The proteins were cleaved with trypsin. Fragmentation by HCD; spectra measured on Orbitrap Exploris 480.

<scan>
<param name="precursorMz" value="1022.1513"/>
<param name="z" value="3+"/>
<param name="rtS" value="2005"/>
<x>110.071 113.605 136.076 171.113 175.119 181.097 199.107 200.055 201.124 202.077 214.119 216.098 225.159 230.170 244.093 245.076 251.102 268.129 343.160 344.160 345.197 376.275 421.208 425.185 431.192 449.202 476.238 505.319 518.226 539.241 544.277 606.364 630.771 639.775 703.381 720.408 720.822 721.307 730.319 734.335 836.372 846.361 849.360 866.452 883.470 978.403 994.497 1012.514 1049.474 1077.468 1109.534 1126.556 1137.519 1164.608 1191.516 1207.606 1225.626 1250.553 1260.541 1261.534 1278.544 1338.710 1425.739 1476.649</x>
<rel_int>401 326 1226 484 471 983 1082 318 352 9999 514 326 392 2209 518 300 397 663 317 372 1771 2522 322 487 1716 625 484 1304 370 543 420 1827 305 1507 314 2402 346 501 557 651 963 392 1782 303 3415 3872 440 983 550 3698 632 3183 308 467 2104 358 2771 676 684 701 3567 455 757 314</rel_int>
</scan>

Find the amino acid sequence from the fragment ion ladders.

Precursor: m/z 1022.1513; charge: 3+; neutral mass: 3063.432 Da.

y ladder as read from the C-terminus, with water plus a proton (19.018) as the base:
y1 376.275: +357.257 = K(+229.16)
y2 505.319: +129.044 = E
y3 606.364: +101.045 = T
y4 720.408: +114.044 = N
y5 883.470: +163.062 = Y
y6 1012.514: +129.044 = E
y7 1126.556: +114.042 = N
y8 1225.626: +99.070 = V
y9 1338.710: +113.084 = L/I
y10 1425.739: +87.029 = S
Difference between MH+ and the last y ion: 1638.70 = a gap that this step does not resolve

b series, read from the N-terminus, beginning at a proton (1.007):
b1 345.197: +344.190 = a gap consistent with D, after taking off the terminal +229.16
b2 476.238: +131.041 = M
b? 734.335: +258.097 = a gap consistent with E + E
b? 849.360: +115.025 = D
b? 978.403: +129.043 = E
b? 1077.468: +99.065 = V
b? 1191.516: +114.048 = N
b? 1278.544: +87.028 = S
b? 1476.649: +198.105 = a gap (could be P + T, in either order)

b 1476.649 plus y 1425.739 differs from the neutral mass plus two protons by 163.06 = Y

These singly charged ions give only part of the sequence: [gap 344.190]M[gap 258.097]DEVNS[gap 198.105]YSLVNEYNTEK[TMT6plex]. Any L could be I.

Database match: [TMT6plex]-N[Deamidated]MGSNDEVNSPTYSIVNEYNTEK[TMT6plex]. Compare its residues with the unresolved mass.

344.190 Da is [TMT6plex]-N[Deamidated], whose residues add up to 344.190.
258.097 Da is GSN, whose residues add up to 258.096.
198.105 Da is PT, whose residues add up to 198.100.
Peptide mass: 3063.438 Da (calculated).

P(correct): 99%
Explained peaks:
mz,ion
978.403,b7
1077.468,b8
1278.544,b10
883.470,y5
1126.556,y7
1225.626,y8
376.275,y1
720.408,y4
230.170,tag ion
1191.516,b9
606.364,y3
849.360,b6
345.197,b1
505.319,y2
136.076,immonium Y
199.107,int(PT)
181.097,int(PT-H2O)
1012.514,y6
1425.739,y10
1261.534,b10-H2O isotope
1260.541,b10-H2O
1250.553,a10
734.335,b5
1109.534,y7-NH3
449.202,int(SPTY)
1049.474,a8
244.093,int(NE)
214.119,int(VN)
476.238,b2
171.113,int(PT-CO)
1338.710,y9
994.497,y15(2+)
251.102,int(YS)
1207.606,y8-H2O
201.124,int(SI)
216.098,int(NT)
343.160,int(EVN)
703.381,y4-NH3
1476.649,b12
866.452,y5-NH3
245.076,int(DE)